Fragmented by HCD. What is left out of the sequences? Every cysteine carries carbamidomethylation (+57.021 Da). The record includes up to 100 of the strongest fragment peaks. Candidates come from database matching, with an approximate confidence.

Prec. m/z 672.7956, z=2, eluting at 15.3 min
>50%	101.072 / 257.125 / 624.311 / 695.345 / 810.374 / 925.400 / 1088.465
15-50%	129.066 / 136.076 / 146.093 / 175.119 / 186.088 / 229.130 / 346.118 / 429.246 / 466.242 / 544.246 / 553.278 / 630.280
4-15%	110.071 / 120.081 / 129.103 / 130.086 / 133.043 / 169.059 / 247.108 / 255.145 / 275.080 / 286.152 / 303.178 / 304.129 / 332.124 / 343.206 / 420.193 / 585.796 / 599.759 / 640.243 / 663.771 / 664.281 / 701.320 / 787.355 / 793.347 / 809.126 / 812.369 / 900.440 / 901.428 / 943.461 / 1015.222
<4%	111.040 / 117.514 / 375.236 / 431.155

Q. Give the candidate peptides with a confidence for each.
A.
  AGQYDDAASYQR (near certain)

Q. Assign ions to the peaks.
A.
175.119: y1
303.178: y2
466.242: y3
553.278: y4
624.311: y5
695.345: y6
810.374: y7
925.400: y8
1088.465: y9
129.066: b2
257.125: b3
286.152: y2-17
793.347: y7-17
599.759: y10-18^2
101.072: a2
229.130: a3
664.281: p-17^2
186.088: int(GQ)
136.076: Imm-Y